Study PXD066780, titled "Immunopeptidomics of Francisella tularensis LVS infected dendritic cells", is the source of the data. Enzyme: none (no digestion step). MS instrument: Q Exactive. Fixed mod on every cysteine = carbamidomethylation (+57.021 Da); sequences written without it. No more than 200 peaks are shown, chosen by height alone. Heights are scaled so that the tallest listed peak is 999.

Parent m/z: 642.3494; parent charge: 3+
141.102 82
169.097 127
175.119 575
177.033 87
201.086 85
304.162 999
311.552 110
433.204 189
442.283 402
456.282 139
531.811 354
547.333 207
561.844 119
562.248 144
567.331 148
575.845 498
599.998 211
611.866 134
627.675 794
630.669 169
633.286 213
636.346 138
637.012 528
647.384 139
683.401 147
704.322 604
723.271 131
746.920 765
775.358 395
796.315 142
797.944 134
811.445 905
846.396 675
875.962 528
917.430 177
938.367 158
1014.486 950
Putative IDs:
  GAKRRAVATPAAAAAEEER (prob. 0.99)
Formula: C79H137N29O27; Theoretical neutral mass: 1924.0239 Da; Bonds covered: 10 of 18; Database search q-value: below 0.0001; Protein: Large neutral amino acids transporter small subunit 1 (Slc7a5, Q9Z127); Position in protein: 5-23; Protein's organism: Mus musculus; Neutral mass: 1924.026 Da; Order not shown by the fragments: G1-T9
Peak identities:
* 141.10 = int. PA-CO
* 169.10 = int. PA
* 175.12 = y(1)
* 201.09 = int. AE
* 304.16 = y(2)
* 433.20 = y(3)
* 456.28 = b(9)^2
* 531.81 = b(11)-NH3^2
* 562.25 = y(4)
* 567.33 = b(12)-NH3^2
* 575.85 = b(12)^2
* 633.29 = y(5)
* 636.35 = precursor-H2O^3
* 704.32 = y(6)
* 746.92 = b(16)^2
* 775.36 = y(7)
* 811.45 = b(17)^2
* 846.40 = y(8)
* 875.96 = b(18)^2
* 917.43 = y(9)
* 1014.49 = y(10)